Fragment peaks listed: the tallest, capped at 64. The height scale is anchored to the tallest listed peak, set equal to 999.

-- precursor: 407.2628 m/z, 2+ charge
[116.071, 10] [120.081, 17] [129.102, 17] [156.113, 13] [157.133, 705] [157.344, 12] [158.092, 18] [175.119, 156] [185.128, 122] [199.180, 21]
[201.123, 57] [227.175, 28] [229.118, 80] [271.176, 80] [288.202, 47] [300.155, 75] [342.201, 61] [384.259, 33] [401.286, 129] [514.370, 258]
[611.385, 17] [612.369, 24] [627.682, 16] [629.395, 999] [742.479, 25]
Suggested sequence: AIDIILR
Posterior probability: 90%
Not ruled out: ALDILIR [10%]
The sequence fits with Ile and with Leu.
Modifications: none; Elemental formula: C37H68N10O10; Theoretical neutral mass: 812.5120 Da; Error: -1.2 ppm; Intensity explained: 97%; Precursor neutral mass: 812.511 Da
Ions assigned for the first candidate:
mz,ion
157.133,a2
158.092,y1-NH3
175.119,y1
185.128,b2
199.180,internal II-CO
201.123,internal ID-CO
227.175,internal II
229.118,internal ID
271.176,y2-NH3
288.202,y2
300.155,b3
342.201,internal IDI
384.259,y3-NH3
401.286,y3
514.370,y4
611.385,y5-H2O
612.369,y5-NH3
629.395,y5
742.479,y6

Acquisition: The biological source of the sample is Homo sapiens. Conditions of this sample: material: right atrium biopsy; clinical group: mitral valve regurgitation; fraction: 12. Proteins were subjected to digestion with trypsin. Precursors were fragmented using HCD; instrument: Q Exactive.